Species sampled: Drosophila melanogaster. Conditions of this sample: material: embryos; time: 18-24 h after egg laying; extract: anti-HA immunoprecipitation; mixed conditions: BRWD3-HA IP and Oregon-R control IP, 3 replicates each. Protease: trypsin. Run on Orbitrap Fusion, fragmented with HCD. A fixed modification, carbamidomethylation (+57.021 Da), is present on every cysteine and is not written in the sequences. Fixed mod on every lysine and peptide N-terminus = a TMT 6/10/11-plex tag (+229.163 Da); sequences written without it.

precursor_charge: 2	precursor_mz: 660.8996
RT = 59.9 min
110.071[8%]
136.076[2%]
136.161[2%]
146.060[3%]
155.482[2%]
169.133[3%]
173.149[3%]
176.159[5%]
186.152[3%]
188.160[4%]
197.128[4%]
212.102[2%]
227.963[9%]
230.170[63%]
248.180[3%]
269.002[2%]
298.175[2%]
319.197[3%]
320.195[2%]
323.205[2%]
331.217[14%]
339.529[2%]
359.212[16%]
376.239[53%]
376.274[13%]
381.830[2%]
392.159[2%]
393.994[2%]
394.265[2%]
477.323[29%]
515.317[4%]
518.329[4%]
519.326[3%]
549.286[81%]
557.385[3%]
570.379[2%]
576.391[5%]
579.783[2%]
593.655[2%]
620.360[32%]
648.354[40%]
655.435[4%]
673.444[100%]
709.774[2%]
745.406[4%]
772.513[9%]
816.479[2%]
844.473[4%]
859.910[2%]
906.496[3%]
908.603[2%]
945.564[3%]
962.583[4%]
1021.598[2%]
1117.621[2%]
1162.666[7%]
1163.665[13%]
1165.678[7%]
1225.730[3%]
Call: EW(+3.99)VPVTK [highly likely, 90%]
Modified residues: oxidation to kynurenine on W2
Molecular formula: C56[13C]8H103N11[15N]2O16
Monoisotopic mass: 1319.7855 Da
Precursor mass error: -0.6 ppm
Matched intensity: 71%
Backbone bonds with an ion: 6 of 6
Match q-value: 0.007
Observed mass: 1319.785 Da
Stretches of unproven order: none
Fragment matches:
673.444 → y4
549.286 → b2
230.170 → whole tag
648.354 → b3
620.360 → a3
477.323 → y2
359.212 → b1
331.217 → a1
376.274 → y1
772.513 → y5
576.391 → y3
962.583 → y6
844.473 → b5
655.435 → y4-H2O
197.128 → internal-VP
745.406 → b4
945.564 → y6-NH3
169.133 → internal-VP-CO
816.479 → a5
298.175 → internal-PVT